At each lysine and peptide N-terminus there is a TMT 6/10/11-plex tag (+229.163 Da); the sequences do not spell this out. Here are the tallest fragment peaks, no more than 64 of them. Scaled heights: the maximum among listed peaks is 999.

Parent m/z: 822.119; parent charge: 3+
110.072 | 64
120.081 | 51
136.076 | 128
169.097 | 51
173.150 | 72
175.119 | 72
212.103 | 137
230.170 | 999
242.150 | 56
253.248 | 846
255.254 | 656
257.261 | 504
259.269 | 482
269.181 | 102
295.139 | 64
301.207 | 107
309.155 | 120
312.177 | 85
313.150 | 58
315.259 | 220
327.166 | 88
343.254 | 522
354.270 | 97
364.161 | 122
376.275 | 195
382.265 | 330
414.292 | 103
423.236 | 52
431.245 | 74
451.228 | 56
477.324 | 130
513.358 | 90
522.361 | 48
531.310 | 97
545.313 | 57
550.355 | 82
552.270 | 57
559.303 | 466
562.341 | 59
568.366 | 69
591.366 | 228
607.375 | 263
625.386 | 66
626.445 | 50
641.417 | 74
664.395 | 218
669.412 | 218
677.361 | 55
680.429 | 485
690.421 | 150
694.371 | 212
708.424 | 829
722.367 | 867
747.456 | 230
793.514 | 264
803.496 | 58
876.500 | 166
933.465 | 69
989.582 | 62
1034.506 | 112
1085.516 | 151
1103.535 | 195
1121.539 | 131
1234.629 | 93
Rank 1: SNQYPNTSLIQIEGVNTK (near certain, 99%)
Explained intensity: 35%
Bonds covered: 13 of 17
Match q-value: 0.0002
Protein match: 60S ribosomal protein L35a-1 (KIW84_072249, A0A9D4VKF8)
Location: 26-43
Measured neutral mass: 2463.335 Da
Order not fixed by the main ion series: S1-N2, P5-N6, I10-Q11, G14-V15
Identified fragments:
110.072 | 64 unassigned
120.081 | 51 unassigned
136.076 | 128 imm(Y)
169.097 | 51 unassigned
173.150 | 72 unassigned
175.119 | 72 unassigned
212.103 | 137 unassigned
230.170 | 999 tag ion
242.150 | 56 unassigned
253.248 | 846 unassigned
255.254 | 656 unassigned
257.261 | 504 unassigned
259.269 | 482 unassigned
269.181 | 102 unassigned
295.139 | 64 PNT-H2O internal
301.207 | 107 unassigned
309.155 | 120 unassigned
312.177 | 85 unassigned
313.150 | 58 PNT internal
315.259 | 220 unassigned
327.166 | 88 unassigned
343.254 | 522 unassigned
354.270 | 97 unassigned
364.161 | 122 unassigned
376.275 | 195 y1
382.265 | 330 unassigned
414.292 | 103 unassigned
423.236 | 52 unassigned
431.245 | 74 b2
451.228 | 56 unassigned
477.324 | 130 y2
513.358 | 90 unassigned
522.361 | 48 unassigned
531.310 | 97 a3
545.313 | 57 unassigned
550.355 | 82 unassigned
552.270 | 57 unassigned
559.303 | 466 b3
562.341 | 59 unassigned
568.366 | 69 unassigned
591.366 | 228 y3
607.375 | 263 unassigned
625.386 | 66 unassigned
626.445 | 50 unassigned
641.417 | 74 unassigned
664.395 | 218 unassigned
669.412 | 218 unassigned
677.361 | 55 unassigned
680.429 | 485 unassigned
690.421 | 150 unassigned
694.371 | 212 a4
708.424 | 829 unassigned
722.367 | 867 b4
747.456 | 230 y5
793.514 | 264 unassigned
803.496 | 58 unassigned
876.500 | 166 y6
933.465 | 69 b6
989.582 | 62 y7
1034.506 | 112 b7
1085.516 | 151 unassigned
1103.535 | 195 b8-H2O
1121.539 | 131 b8
1234.629 | 93 b9

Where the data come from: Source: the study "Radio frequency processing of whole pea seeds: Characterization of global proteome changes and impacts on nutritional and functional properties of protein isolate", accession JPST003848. Organism: Lathyrus oleraceus subsp. oleraceus. Conditions of this sample: material: seed protein isolate. The sample was digested using trypsin. The mass spectrometer used for acquisition was Q Exactive.